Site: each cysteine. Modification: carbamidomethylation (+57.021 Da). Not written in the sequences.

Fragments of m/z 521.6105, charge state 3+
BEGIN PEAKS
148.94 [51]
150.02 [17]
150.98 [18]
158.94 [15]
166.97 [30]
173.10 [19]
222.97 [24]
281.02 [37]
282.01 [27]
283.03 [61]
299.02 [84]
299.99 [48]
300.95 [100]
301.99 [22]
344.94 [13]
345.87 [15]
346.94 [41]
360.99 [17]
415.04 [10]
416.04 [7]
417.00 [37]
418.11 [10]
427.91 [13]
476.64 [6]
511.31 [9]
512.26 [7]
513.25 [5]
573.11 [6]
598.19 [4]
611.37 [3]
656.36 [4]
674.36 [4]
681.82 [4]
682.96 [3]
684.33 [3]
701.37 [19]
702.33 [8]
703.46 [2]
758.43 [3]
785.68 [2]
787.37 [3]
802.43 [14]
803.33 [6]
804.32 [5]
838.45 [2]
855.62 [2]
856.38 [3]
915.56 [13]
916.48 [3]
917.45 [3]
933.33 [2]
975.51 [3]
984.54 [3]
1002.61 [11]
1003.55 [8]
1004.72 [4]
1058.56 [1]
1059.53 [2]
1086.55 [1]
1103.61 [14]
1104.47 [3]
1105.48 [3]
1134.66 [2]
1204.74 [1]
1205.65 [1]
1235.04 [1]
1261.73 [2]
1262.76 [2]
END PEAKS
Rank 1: VTTGTTSLTPRWDK
Certainty: 90%
Mods: none
Explained intensity: 16%
Backbone bonds with an ion: 8 of 13
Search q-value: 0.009
From protein: Phosphate-regulating neutral endopeptidase PHEX isoform X1 (phex, A0AC58IPQ3)
Location: 388-401
Species: Danio rerio
Fragment ions: imm(W) at 158.94, a2 at 173.10, y12^2+ at 681.82, y5-17 at 684.33, y5 at 701.37, y5 isotope at 702.33, y6 at 802.43, y6 isotope at 803.33, y7 at 915.56, y7 isotope at 916.48, y8-18 at 984.54, y8 at 1002.61, y8 isotope at 1003.55, y9 at 1103.61, y9 isotope at 1104.47, y10 at 1204.74, y10 isotope at 1205.65, y11 at 1261.73, y11 isotope at 1262.76

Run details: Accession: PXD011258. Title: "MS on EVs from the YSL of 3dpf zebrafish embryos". Derived from Danio rerio. Digestion enzyme: trypsin. Instrument = LTQ Orbitrap; fragmentation = HCD. Fragment tolerance: 0.5 m/z.